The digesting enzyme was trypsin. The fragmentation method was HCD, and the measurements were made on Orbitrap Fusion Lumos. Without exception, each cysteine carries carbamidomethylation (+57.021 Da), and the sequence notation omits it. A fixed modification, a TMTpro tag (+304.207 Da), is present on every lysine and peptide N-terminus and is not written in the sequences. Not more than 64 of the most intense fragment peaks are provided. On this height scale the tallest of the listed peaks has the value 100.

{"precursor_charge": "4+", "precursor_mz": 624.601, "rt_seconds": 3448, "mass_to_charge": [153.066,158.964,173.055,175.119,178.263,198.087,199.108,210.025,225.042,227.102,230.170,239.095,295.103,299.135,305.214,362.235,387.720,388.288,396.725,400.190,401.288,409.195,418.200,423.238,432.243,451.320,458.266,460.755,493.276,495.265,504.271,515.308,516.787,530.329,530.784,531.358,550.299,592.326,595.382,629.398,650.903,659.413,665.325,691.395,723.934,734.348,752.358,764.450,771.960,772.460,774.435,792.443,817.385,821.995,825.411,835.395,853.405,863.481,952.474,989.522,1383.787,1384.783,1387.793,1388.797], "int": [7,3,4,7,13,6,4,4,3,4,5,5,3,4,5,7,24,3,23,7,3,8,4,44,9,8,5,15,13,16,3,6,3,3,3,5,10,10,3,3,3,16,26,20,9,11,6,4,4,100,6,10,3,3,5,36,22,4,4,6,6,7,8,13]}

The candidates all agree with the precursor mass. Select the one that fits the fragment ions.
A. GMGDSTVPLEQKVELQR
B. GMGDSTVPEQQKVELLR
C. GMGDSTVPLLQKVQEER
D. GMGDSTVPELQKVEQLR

B: GMGDSTVPEQQKVELLR. b and y ion matches: 12 for A, 18 for B, 12 for C and 13 for D.

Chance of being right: 0.99
Ion assignments: 175.119 (y1) | 401.288 (y3) | 530.329 (y4) | 629.398 (y5) | 531.358 (y6(2+)) | 595.382 (y7(2+)) | 659.413 (y8(2+)) | 723.934 (y9(2+)) | 772.460 (y10(2+)) | 515.308 (y10(3+)) | 821.995 (y11(2+)) | 362.235 (b1) | 493.276 (b2) | 550.299 (b3) | 665.325 (b4) | 752.358 (b5) | 853.405 (b6) | 952.474 (b7) | 650.903 (y8-NH3(2+)) | 734.348 (b5-H2O) | 835.395 (b6-H2O) | 825.411 (a6) | 173.055 (internal GD) | 199.108 (internal PE-CO) | 227.102 (internal PE) | 305.214 (cleaved tag)